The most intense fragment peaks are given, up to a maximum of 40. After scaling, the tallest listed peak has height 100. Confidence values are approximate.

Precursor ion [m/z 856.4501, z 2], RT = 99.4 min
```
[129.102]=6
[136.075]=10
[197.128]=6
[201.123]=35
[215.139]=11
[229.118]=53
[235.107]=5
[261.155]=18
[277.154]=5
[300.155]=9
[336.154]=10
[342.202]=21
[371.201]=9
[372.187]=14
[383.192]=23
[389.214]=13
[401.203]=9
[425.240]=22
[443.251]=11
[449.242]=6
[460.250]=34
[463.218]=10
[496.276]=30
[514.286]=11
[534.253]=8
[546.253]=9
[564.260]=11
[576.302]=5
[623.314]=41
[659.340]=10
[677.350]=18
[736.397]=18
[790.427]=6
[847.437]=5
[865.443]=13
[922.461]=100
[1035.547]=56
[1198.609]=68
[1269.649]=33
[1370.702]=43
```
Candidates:
1. DLITAYLGEIYAQNK [secure, 99%]
Precursor error: +1.6 ppm
Intensity explained: 92%
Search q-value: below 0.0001
Protein's organism: Sordaria macrospora
Assignments: y8 922.46; y10 1198.61; y9 1035.55; b2 229.12; y12 1370.70; y5 623.31; a2 201.12; y4 460.25; y11 1269.65; b5-H2O 496.28; b4-H2O 425.24; b3 342.20; y2 261.16; y6 736.40; b6 677.35; y3-NH3 372.19; y7 865.44; y3 389.21; int(IT) 215.14; b4 443.25; b5 514.29; b6-H2O 659.34; int(YLGE) 463.22; Y immonium 136.08; int(TAY) 336.15; int(LGE) 300.16; y3-H2O 371.20; int(ITAY) 449.24; int(IT-H2O) 197.13; y1-H2O 129.10; b7 790.43; parent-H2O++ 847.44; int(AY) 235.11; int(YL) 277.15

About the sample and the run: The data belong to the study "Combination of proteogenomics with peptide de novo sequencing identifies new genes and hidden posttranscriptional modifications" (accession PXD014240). The sample material stems from Sordaria macrospora. Sample conditions: strain: R19027 (wild type); genotype: wild type; genome: PRJNA391581; material: mycelium; time: 7 days; medium: BMM liquid medium; method: trypsin digestion, pH 8. For digestion, trypsin was used.